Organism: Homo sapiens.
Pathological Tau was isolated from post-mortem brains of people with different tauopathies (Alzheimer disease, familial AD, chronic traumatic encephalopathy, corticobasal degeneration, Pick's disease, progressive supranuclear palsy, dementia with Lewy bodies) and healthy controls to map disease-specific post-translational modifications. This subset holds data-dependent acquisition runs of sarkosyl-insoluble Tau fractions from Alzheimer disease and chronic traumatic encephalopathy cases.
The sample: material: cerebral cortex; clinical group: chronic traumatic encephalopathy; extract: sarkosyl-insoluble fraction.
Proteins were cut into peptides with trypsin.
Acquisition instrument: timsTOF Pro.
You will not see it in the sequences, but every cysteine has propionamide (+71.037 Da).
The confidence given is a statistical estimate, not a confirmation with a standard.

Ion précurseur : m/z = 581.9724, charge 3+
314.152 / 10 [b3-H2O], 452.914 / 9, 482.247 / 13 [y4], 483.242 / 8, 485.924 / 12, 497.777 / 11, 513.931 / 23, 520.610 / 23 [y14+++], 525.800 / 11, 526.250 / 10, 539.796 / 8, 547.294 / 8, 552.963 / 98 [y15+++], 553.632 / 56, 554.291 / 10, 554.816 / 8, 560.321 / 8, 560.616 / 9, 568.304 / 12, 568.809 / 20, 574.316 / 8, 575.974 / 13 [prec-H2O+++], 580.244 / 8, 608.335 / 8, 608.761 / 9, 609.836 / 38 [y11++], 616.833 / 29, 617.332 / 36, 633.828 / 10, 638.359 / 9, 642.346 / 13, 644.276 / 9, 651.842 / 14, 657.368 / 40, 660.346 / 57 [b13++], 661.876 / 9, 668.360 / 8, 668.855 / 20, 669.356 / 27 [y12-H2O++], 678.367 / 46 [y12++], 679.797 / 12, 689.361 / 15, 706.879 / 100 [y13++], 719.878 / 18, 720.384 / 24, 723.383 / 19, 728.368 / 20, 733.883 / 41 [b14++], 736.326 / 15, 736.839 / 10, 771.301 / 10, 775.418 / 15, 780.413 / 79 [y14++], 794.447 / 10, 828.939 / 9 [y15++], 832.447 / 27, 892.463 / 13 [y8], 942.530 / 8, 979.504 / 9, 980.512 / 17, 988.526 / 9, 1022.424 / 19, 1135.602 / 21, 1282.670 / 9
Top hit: SPFGHGLRPVDVGFMK
ID confidence: very strong
Calculated mass: 1742.8926 Da | Backbone bonds with an ion: 9 of 15 | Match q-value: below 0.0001 | From protein: Septin-5 (SEPTIN5, Q99719) | Protein positions: 161-176 | Protein's organism: Homo sapiens | Observed mass: 1742.895 Da | Cleavage: one end was not made by the enzyme | Residues the ladder does not order: G6-R8, P9-V12, M15-K16